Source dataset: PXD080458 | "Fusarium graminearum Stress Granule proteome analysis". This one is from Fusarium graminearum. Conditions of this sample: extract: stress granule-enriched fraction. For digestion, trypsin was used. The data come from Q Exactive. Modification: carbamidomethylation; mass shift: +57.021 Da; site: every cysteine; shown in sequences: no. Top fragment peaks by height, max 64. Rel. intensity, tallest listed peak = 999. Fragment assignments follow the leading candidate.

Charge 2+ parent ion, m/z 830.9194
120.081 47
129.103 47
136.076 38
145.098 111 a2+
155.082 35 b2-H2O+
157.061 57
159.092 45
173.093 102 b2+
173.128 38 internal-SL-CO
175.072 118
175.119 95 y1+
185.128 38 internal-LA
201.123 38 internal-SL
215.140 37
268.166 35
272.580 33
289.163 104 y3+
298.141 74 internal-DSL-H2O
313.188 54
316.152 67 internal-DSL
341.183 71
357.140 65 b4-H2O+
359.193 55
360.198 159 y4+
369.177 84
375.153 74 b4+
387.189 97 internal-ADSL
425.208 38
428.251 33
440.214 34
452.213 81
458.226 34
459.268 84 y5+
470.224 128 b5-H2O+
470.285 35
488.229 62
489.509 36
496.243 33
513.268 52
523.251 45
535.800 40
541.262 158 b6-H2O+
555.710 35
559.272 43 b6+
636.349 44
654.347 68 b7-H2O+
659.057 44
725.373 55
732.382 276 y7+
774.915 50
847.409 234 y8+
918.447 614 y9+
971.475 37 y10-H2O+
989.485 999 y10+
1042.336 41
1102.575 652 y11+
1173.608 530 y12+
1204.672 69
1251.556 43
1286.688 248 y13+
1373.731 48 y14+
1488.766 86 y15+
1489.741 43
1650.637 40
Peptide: TADSLALAADCLVAGGR
ID confidence: 99%
Alternative assignments: none
PTMs: only the fixed ones
Chemical formula: C68H117N21O25S
Monoisotopic mass: 1659.8250 Da
Mass error: -0.5 ppm
Share of listed intensity explained: 76%
Bonds covered: 13 of 16
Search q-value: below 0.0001
Source protein: Sterol 24-C-methyltransferase ERG6A (FG02783.1, I1RGC4)